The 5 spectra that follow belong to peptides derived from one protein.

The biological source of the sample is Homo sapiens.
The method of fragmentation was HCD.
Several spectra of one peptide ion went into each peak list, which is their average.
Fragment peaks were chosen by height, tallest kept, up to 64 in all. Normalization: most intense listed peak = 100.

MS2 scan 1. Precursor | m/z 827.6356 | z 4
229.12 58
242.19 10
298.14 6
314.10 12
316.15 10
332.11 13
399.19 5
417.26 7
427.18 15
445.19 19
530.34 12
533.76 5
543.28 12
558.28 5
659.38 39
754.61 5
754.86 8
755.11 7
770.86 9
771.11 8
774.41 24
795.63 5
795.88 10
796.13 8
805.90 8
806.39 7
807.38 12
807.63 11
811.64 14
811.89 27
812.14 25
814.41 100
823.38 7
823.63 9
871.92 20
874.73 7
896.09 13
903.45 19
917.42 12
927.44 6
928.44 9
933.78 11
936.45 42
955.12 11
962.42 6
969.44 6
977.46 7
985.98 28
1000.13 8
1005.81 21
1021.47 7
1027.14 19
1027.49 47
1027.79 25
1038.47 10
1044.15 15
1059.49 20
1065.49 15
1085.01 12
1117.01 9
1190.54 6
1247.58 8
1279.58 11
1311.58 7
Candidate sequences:
1) LDSELKNM[Oxidation]QDM[Oxidation]VEDYRNKYEDEINKR, probability 0.99
Labelled peaks: {"814.41": "y12^2", "229.12": "b2", "1027.49": "y24^3 M+1", "936.45": "y14^2", "659.38": "y5", "985.98": "y15^2", "811.89": "precursor-CH4SO^4 M+1", "812.14": "precursor-CH4SO^4 M+2", "774.41": "y6", "1059.49": "y16^2", "871.92": "y13^2", "903.45": "y7", "1027.14": "y24^3", "445.19": "b4", "427.18": "b4-H2O", "1065.49": "y25^3", "811.64": "precursor-CH4SO^4", "332.11": "int DSE", "530.34": "y4", "917.42": "y21^3", "543.28": "y12^3", "314.10": "int DSE-H2O", "1085.01": "y17-CH4SO^2", "955.12": "y22^3", "1279.58": "y20-CH4SO^2", "316.15": "b3", "242.19": "int LK", "1117.01": "y17^2", "823.63": "precursor-NH3^4 M+1", "805.90": "y12-NH3^2", "823.38": "precursor-NH3^4", "806.39": "y12-NH3^2 M+1", "977.46": "y15-NH3^2", "417.26": "y3", "1311.58": "y20^2", "927.44": "y14-H2O^2", "298.14": "b3-H2O", "1190.54": "b10", "558.28": "b5", "533.76": "y8^2"}

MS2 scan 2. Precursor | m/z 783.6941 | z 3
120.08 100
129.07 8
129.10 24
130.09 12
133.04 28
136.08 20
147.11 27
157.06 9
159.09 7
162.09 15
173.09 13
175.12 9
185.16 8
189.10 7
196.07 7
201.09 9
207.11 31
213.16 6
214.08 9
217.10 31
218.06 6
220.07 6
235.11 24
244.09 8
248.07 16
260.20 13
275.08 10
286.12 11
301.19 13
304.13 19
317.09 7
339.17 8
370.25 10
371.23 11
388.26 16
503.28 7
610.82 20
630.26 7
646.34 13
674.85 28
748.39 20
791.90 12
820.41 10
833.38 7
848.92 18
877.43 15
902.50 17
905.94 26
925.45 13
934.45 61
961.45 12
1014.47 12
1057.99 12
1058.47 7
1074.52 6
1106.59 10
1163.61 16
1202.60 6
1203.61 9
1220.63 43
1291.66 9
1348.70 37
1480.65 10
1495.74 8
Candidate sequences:
1) FSSC[Carbamidomethyl]GGGGGSFGAGGGFGSRSLVNLG, probability 0.99
Labelled peaks: {"120.08": "imm. F", "934.45": "y22^2", "1220.63": "y13", "1348.70": "y15", "207.11": "a2", "217.10": "b2-H2O", "133.04": "imm. C(cam)", "674.85": "y15^2", "905.94": "y21^2", "235.11": "b2", "748.39": "y16^2", "610.82": "y13^2", "304.13": "b3-H2O", "848.92": "y19^2", "902.50": "y9", "1163.61": "y12", "248.07": "int SC[Carbamidomethyl]", "877.43": "y20^2", "925.45": "y22-H2O^2", "646.34": "y14^2", "1014.47": "y23^2", "1057.99": "y24^2", "791.90": "y17^2", "275.08": "int C[Carbamidomethyl]GG", "1106.59": "y11", "820.41": "y18^2", "1291.66": "y14", "1203.61": "y13-NH3", "185.16": "int LV-CO", "1495.74": "y16", "129.07": "int GA", "1058.47": "y24^2 M+1", "213.16": "int LV", "220.07": "int SC[Carbamidomethyl]-CO", "1202.60": "y13-H2O", "218.06": "int C[Carbamidomethyl]G"}

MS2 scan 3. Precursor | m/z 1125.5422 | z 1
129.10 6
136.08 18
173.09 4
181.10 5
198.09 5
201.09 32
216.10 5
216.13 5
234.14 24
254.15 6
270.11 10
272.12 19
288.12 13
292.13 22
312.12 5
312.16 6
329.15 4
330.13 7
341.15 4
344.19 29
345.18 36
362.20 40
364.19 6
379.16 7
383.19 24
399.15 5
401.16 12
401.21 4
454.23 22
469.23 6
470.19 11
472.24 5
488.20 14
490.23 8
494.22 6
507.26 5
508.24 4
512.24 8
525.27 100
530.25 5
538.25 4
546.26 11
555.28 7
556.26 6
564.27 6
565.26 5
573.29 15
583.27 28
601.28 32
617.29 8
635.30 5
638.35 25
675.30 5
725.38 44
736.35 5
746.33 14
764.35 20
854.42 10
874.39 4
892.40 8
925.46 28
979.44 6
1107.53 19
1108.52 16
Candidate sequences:
1) AEAESLYQSK, probability 0.99
Labelled peaks: {"525.27": "y4", "725.38": "y6", "362.20": "y3", "201.09": "b2", "601.28": "b6", "344.19": "y3-H2O", "583.27": "b6-H2O", "925.46": "y8", "638.35": "y5", "234.14": "y2", "292.13": "int YQ", "764.35": "b7", "1107.53": "precursor-H2O", "272.12": "b3", "136.08": "imm. Y", "1108.52": "precursor-NH3", "573.29": "a6", "488.20": "b5", "746.33": "b7-H2O", "288.12": "int AES", "401.16": "b4", "470.19": "b5-H2O", "854.42": "y7", "270.11": "int AES-H2O", "892.40": "b8", "330.13": "int EAE", "379.16": "int YQS", "979.44": "b9", "364.19": "int SLY", "129.10": "y1-H2O", "312.12": "int EAE-H2O", "216.13": "y2-H2O", "198.09": "int QS-H2O", "216.10": "int QS", "736.35": "a7", "507.26": "y4-H2O", "173.09": "a2", "401.21": "int AESL", "874.39": "b8-H2O"}

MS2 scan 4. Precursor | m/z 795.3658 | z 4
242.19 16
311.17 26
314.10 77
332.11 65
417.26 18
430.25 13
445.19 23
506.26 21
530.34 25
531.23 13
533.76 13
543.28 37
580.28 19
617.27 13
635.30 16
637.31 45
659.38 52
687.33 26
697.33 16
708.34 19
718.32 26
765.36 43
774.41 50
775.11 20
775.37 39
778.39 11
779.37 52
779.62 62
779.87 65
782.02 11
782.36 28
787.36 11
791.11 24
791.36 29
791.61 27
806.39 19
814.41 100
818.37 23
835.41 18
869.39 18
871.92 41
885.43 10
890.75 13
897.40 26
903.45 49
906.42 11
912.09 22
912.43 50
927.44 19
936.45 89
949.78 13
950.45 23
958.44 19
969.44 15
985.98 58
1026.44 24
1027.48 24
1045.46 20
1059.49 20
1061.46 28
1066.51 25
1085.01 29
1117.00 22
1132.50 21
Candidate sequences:
1) DSELKNMQDM[Oxidation]VEDYRNKYEDEINKR, probability 0.99
Labelled peaks: {"814.41": "y12^2", "936.45": "y14^2", "314.10": "b3-H2O", "332.11": "b3", "779.87": "precursor-CH4SO^4 M+2", "779.62": "precursor-CH4SO^4 M+1", "985.98": "y15^2", "659.38": "y5", "779.37": "precursor-CH4SO^4", "774.41": "y6", "912.43": "y21^3 M+1", "903.45": "y7", "871.92": "y13^2", "543.28": "y12^3", "791.36": "precursor-NH3^4 M+1", "1085.01": "y17-CH4SO^2", "1061.46": "b9", "791.61": "precursor-NH3^4 M+2", "687.33": "b6", "1066.51": "y8", "530.34": "y4", "791.11": "precursor-NH3^4", "818.37": "b7", "445.19": "b4", "912.09": "y21^3", "1117.00": "y17^2", "1059.49": "y16^2", "927.44": "y14-H2O^2", "417.26": "y3", "869.39": "y20^3", "242.19": "int LK", "949.78": "y22^3", "533.76": "y8^2", "531.23": "b9^2"}

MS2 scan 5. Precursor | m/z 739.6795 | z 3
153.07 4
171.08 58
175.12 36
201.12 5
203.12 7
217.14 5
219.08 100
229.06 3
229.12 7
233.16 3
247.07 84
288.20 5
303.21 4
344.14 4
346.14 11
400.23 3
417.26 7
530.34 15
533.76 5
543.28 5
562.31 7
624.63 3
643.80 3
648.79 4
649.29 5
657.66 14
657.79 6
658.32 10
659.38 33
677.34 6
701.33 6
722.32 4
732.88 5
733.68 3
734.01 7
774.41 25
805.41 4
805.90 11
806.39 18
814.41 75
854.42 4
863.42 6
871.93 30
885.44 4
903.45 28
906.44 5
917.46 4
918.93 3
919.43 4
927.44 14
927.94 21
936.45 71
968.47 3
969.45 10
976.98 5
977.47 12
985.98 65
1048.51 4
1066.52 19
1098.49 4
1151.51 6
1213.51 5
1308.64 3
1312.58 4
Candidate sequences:
1) DMVEDYRNKYEDEINKR, probability 0.99
Labelled peaks: {"219.08": "a2", "247.07": "b2", "814.41": "y12^2", "936.45": "y14^2", "985.98": "y15^2", "175.12": "y1", "659.38": "y5", "871.93": "y13^2", "903.45": "y7", "774.41": "y6", "927.94": "y14-NH3^2", "1066.52": "y8", "530.34": "y4", "657.66": "y15^3", "927.44": "y14-H2O^2", "977.47": "y15-NH3^2", "346.14": "b3", "805.90": "y12-NH3^2", "734.01": "precursor-NH3^3", "417.26": "y3", "562.31": "int YRNK", "229.12": "int VE", "863.42": "y13-NH3^2", "657.79": "b10^2", "1151.51": "b9", "701.33": "y16^3", "533.76": "y8^2", "649.29": "b10-NH3^2", "976.98": "y15-H2O^2", "201.12": "int VE-CO", "732.88": "y11^2", "648.79": "b10-H2O^2", "303.21": "y2", "1048.51": "y8-H2O", "805.41": "y12-H2O^2", "885.44": "y7-H2O", "344.14": "int VED", "722.32": "b11^2", "229.06": "b2-H2O", "400.23": "y3-NH3", "1308.64": "y10", "733.68": "precursor-H2O^3", "624.63": "y14^3"}

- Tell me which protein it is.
  Keratin, type II cytoskeletal 1 (KRT1, P04264).

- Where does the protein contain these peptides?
  FSSCGGGGGSFGAGGGFGSRSLVNLG (46-71), LDSELKNMQDMVEDYRNKYEDEINKR (252-277), DSELKNMQDMVEDYRNKYEDEINKR (253-277), DMVEDYRNKYEDEINKR (261-277), AEAESLYQSK (367-376).

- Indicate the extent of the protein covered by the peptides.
  They cover 10% of the protein, 62 of its 644 residues.